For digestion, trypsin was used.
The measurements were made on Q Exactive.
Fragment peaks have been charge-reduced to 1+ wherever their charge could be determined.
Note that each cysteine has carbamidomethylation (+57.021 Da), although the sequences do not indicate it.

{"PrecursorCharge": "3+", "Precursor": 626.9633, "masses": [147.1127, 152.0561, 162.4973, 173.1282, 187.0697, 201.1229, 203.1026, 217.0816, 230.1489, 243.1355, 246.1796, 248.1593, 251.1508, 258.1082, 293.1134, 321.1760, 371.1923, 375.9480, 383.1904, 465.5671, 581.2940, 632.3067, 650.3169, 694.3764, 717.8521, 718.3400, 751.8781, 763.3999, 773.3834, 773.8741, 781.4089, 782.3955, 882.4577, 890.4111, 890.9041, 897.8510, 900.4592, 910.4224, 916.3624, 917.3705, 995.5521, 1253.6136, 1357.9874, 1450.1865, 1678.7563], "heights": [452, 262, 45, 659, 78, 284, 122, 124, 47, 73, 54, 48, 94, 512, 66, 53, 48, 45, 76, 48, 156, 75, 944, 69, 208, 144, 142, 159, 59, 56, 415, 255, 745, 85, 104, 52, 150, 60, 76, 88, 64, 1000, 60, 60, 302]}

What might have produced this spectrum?
VTDEYEELHIPTMSSK
Conf.: firm, 99%

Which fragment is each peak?
y1 at 147.1127; y3 at 321.1760; y6 at 650.3169; y7 at 763.3999; y8 at 900.4592; y12 2+ at 717.8521; y14 at 1678.7563; y15 2+ at 890.4111; b2 at 201.1229; y6-H2O at 632.3067; y11-H2O at 1253.6136; a2 at 173.1282; int TD at 217.0816; int EL at 243.1355; int LH at 251.1508; int EY at 293.1134